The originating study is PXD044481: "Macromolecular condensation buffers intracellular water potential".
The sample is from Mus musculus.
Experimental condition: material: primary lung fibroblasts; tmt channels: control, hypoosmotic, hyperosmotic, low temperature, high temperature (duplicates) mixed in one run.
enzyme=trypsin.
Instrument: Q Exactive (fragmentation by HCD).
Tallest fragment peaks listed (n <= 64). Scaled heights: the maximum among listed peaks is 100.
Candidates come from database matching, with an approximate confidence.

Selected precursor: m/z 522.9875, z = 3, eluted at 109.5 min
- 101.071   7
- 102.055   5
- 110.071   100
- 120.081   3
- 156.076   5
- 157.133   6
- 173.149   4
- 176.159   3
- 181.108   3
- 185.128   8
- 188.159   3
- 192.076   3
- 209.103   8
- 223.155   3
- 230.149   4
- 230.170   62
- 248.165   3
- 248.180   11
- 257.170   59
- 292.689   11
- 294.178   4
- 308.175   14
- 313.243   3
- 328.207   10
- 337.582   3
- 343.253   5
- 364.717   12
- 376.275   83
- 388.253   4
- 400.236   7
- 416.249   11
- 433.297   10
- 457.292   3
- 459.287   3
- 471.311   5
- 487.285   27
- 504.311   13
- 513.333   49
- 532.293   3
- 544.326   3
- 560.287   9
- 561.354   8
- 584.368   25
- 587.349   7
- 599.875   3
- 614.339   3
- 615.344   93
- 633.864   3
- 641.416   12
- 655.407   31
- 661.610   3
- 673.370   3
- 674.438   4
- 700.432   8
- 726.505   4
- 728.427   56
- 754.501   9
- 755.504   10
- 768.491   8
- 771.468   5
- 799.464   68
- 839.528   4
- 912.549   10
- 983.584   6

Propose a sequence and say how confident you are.
(tmt)-WAQLAIAAHK(tmt)
Confidence: 99%

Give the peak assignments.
[(110.071, "imm(H)"), (615.344, "b3"), (376.275, "y1"), (799.464, "b5"), (230.170, "intact tag"), (257.170, "y2++"), (728.427, "b4"), (513.333, "y2"), (655.407, "y4"), (487.285, "b2"), (584.368, "y3"), (416.249, "b1"), (292.689, "y3++"), (912.549, "b6"), (328.207, "y4++"), (209.103, "AH internal"), (185.128, "LA internal"), (768.491, "y5"), (700.432, "a4"), (101.071, "imm(Q)"), (587.349, "a3"), (157.133, "LA-CO internal"), (983.584, "b7"), (771.468, "a5"), (388.253, "a1"), (839.528, "y6"), (181.108, "AH-CO internal"), (459.287, "a2")]
Looks chimeric with: (tmt)-LQLGLHLQGK(tmt), charge 3, m/z 522.33; its peaks: y2 433.297, b2 471.311, y3 561.354, b4 641.416, y4 674.438, b5 754.501